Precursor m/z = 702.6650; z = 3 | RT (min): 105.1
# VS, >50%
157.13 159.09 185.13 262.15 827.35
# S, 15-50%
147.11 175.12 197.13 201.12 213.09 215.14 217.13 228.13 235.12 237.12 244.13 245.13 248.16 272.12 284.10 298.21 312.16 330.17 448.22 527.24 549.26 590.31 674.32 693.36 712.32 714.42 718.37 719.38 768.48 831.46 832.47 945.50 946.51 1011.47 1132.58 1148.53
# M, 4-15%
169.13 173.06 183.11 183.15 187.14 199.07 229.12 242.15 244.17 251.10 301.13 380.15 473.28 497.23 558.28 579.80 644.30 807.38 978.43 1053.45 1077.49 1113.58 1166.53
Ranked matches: {"ESDPIPHGYVAIDYTADSR": "good"}
Mass error: +1.4 ppm; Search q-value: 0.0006; Measured neutral mass: 2104.973 Da
Annotated peaks: y1 (175.12), b2-H2O (199.07), y2-NH3 (245.13), y2 (262.15), internal-DYT (380.15), y4 (448.22), y9-H2O²⁺ (497.23), y5 (549.26), y6 (712.32), y7 (827.35), b9-H2O (978.43), y9 (1011.47), b10-H2O (1077.49), b11-H2O (1148.53), b11 (1166.53)
Further peaks fit a co-eluting peptide: DGVWNLQNEVTK (2+), giving y1 (147.11), b2 (173.06), y2 (248.16), b3 (272.12), y5 (590.31), y6 (718.37), y7 (831.46), y8 (945.50)

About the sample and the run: The study's record names Caenorhabditis elegans and Homo sapiens. The digesting enzyme was trypsin. Which instrument and fragmentation? Q Exactive HF and HCD.